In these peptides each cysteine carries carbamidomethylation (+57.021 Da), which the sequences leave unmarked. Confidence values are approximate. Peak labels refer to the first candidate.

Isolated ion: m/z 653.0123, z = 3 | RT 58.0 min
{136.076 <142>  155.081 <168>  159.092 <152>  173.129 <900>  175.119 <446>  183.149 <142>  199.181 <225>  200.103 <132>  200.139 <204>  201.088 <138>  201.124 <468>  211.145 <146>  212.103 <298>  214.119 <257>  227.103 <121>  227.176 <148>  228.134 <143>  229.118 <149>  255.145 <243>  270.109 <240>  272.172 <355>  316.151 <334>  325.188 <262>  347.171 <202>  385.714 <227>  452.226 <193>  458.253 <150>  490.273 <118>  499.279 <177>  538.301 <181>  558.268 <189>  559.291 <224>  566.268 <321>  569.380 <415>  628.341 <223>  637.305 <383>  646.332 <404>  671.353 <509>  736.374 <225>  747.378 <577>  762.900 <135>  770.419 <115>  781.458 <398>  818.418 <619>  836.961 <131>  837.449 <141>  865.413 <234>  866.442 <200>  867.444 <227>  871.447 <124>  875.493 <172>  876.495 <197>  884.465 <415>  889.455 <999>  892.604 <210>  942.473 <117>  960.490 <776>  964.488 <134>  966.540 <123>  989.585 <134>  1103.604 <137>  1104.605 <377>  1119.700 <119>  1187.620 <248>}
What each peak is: y8 at 889.455 | y9 at 960.490 | y7 at 818.418 | y6 at 747.378 | b6 at 671.353 | y1 at 175.119 | b8 at 884.465 | y5 at 646.332 | y2 at 272.172 | PN internal at 212.103 | PNI internal at 325.188 | VN internal at 214.119 | y11 at 1187.620 | y2-NH3 at 255.145 | b8-NH3 at 867.444 | NI-CO internal at 200.139 | b3 at 347.171 | b5 at 558.268 | PNIVN internal at 538.301 | Imm-W at 159.092 | y3 at 458.253 | NI internal at 228.134 | b2 at 200.103 | y8-H2O at 871.447 | y9-H2O at 942.473 | b7 at 770.419
Shortlist:
- QAFPNIVNIAAATSTWPR (0.99)
Formula: C89H137N25O25 | Precursor mass error: -3.4 ppm | Explained intensity: 49% | Backbone bonds with an ion: 14 of 17 | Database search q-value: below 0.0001 | Order not shown by the fragments: Q1-A2, P4-N5, S14-T15

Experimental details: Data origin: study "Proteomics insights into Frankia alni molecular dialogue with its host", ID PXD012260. The origin of the sample is Frankia alni ACN14a. The sample: strain: ACN14a. Cleavage enzyme: trypsin. Acquisition instrument: Q Exactive.